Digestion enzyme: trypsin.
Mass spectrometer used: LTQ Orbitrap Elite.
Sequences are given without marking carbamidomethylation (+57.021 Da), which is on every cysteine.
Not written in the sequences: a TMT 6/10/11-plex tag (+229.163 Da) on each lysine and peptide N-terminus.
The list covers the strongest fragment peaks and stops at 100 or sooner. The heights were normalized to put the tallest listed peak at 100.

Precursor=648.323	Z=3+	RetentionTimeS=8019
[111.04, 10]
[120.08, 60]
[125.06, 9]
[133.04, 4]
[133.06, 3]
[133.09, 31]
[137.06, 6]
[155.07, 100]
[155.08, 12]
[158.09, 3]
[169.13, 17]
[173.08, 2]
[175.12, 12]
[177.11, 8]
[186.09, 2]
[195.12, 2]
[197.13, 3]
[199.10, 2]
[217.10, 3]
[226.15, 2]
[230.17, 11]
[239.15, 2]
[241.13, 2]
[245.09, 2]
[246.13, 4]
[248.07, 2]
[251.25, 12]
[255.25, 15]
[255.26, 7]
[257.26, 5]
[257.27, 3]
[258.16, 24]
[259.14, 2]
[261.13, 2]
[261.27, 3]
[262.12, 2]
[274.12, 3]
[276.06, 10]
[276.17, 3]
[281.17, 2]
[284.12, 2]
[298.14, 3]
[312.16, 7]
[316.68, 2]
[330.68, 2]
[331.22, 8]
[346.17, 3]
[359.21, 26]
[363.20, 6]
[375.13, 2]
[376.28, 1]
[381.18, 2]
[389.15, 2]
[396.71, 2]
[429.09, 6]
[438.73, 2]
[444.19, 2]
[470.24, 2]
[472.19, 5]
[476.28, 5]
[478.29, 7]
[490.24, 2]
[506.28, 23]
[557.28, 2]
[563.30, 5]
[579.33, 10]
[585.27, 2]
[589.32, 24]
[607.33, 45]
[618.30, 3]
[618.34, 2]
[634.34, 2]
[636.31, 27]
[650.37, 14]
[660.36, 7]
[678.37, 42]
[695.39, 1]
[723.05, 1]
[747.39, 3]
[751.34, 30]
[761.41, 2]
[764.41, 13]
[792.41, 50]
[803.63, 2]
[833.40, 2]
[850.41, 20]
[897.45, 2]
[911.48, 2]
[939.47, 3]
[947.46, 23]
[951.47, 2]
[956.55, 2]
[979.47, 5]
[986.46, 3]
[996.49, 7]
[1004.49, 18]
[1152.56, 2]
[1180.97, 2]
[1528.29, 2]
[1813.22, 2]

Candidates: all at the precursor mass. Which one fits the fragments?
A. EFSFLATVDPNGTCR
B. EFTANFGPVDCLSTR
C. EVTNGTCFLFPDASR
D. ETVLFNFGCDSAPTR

The answer is B. Number of matched b and y ions: 3 for A, 16 for B, 2 for C and 3 for D.

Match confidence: high
Assignments:
mz,ion
120.08,imm(F)
792.41,b5
607.33,b3
678.37,b4
751.34,y6
636.31,y5
359.21,b1
589.32,b3-H2O
258.16,y2-H2O
947.46,y8
506.28,b2
850.41,y7
1004.49,y9
169.13,int(PV-CO)
650.37,a4
764.41,a5
155.08,int(GP)
175.12,y1
230.17,intact tag
579.33,a3
276.06,int(DC)
331.22,a1
996.49,b7
660.36,b4-H2O
478.29,a2
312.16,int(PVD)
363.20,y3
979.47,b7-NH3
476.28,y4
472.19,int(PVDC)
246.13,int(CL-CO)
133.04,imm(C(cam))
158.09,y1-NH3
346.17,y3-NH3
197.13,int(PV)
618.30,y5-H2O
939.47,b6
986.46,y9-H2O
276.17,y2
274.12,int(CL)
389.15,int(DCL)
911.48,a6
262.12,int(NF)
375.13,int(VDC)
585.27,int(PVDCL)
248.07,int(DC-CO)
186.09,int(AN)
259.14,y2-NH3